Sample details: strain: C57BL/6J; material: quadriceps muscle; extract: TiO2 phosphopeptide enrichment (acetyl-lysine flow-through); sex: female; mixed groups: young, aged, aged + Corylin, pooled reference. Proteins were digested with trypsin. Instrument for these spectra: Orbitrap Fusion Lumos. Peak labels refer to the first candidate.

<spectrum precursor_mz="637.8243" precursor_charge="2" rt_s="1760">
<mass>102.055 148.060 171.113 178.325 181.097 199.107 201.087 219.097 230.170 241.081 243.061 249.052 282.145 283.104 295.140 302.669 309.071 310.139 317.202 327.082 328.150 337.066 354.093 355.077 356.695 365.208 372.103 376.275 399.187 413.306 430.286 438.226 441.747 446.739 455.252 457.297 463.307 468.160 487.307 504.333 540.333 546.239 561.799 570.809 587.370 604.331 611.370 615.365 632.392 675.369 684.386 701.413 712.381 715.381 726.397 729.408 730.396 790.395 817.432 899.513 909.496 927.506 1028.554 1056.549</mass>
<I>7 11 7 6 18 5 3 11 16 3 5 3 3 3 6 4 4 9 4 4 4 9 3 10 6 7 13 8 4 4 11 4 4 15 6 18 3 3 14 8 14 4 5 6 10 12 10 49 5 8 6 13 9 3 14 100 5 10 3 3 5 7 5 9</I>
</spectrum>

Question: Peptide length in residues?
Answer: 10 residues long.

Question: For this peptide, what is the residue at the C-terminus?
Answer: Glutamate (E)

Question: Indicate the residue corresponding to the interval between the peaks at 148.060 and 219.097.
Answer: Subtraction gives 71.037, which matches the residue mass of alanine (A) (71.037).

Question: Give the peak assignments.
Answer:
  148.060 y1 +E
  219.097 y2 +A
  546.239 y5 +PTE
  317.202 b1 +(+229.16)-S
  430.286 b2 +L
  487.307 b3 +G
  615.365 b4 +Q
  729.408 b5 +N
  927.506 b7 +PT
  1056.549 b8 +E
  201.087 y2-H2O
  712.381 b5-NH3
  909.496 b7-H2O
  587.370 a4
  701.413 a5
  899.513 a7
  1028.554 a8
  310.139 int(PTE-H2O)
  328.150 int(PTE)
  399.187 int(PTEA)
  102.055 E immonium
  230.170 whole tag

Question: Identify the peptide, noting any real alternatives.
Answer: (+229.16)-SLGQNPTEAE (confident, 99%)

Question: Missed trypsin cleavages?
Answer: No site was missed.

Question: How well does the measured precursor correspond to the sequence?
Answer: Taking 637.8249 as the calculated m/z, the error equals -1.0 ppm.

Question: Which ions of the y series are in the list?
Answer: y1, y2 and y5.